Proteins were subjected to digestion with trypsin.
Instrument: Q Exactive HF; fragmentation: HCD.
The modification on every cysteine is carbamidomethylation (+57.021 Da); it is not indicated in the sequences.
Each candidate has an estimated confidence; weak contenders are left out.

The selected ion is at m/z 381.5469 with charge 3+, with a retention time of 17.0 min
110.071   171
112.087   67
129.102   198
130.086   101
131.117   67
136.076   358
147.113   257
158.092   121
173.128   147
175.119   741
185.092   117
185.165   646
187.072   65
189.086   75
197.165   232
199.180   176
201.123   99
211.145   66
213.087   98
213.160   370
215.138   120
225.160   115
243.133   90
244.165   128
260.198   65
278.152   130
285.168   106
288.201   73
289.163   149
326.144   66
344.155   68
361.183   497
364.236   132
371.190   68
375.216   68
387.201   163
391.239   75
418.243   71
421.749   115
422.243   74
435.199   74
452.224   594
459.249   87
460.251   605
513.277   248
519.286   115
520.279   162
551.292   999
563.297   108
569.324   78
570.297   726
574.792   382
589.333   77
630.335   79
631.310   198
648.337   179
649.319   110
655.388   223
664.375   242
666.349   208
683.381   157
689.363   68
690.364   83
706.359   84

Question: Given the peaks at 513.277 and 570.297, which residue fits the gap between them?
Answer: The separation is 57.020, consistent with glycine (G) at residue mass 57.021.

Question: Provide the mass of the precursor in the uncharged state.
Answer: 1141.619 Da; that is (m/z − 1.00728) times 3.

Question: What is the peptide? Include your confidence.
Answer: RQLDGIVGER (near certain)

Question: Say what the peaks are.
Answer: 175.12 y1 +R, 361.18 y3 +GE, 460.25 y4 +V, 285.17 b2 +RQ, 513.28 b4 +LD, 570.30 b5 +G, 683.38 b6 +I, 158.09 y1-NH3, 344.16 y3-NH3, 666.35 b6-NH3, 655.39 a6, 112.09 R-NH3 immonium

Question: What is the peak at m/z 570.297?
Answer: m/z 570.297 is identified as b5, representing the first 5 residues (RQLDG), charge 1+.

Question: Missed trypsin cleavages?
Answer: 1 found, after R1.

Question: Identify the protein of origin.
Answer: Keratin, type II cytoskeletal 5 (KRT5, Q5XQN5), residues 229 to 238.